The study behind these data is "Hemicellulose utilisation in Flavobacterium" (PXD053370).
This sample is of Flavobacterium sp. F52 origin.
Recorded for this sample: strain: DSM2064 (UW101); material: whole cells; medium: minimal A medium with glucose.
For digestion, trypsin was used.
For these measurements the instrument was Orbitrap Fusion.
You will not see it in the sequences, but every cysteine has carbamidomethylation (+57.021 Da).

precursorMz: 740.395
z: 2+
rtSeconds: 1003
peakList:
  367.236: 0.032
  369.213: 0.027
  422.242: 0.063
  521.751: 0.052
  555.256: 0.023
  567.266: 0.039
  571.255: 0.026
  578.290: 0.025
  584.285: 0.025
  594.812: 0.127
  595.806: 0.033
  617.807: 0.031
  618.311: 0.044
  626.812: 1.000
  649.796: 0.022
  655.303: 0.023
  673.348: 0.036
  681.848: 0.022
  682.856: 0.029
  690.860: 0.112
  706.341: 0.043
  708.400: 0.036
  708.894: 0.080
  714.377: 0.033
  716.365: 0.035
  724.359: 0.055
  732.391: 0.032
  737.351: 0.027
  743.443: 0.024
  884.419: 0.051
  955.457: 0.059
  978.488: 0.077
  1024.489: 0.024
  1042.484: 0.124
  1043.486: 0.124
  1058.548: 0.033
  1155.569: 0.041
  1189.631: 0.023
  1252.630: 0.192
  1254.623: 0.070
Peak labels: 369.213 internal PISA, 422.242 y3, 521.751 y9++, 578.290 y10++, 594.812 y11-CH4SO++, 617.807 y11-H2O++, 618.311 y11-NH3++, 626.812 y11++, 673.348 y6-CH4SO, 681.848 y12-H2O++, 690.860 y12++, 708.400 precursor-CH4SO++, 737.351 y6, 743.443 b7, 884.419 y7, 955.457 y8, 978.488 y9-CH4SO, 1024.489 y9-H2O, 1042.484 y9, 1043.486 y9 M+1, 1058.548 b10, 1155.569 y10, 1252.630 y11
First choice: VKPISAFEADM(ox)KK
How sure: very strong
Other contenders: -
Theoretical neutral mass: 1478.7803 Da
Matched intensity: 79%
Bonds covered: 8 of 12
Neutral mass: 1478.775 Da
Order taken from the database: E8-D10, M11-K13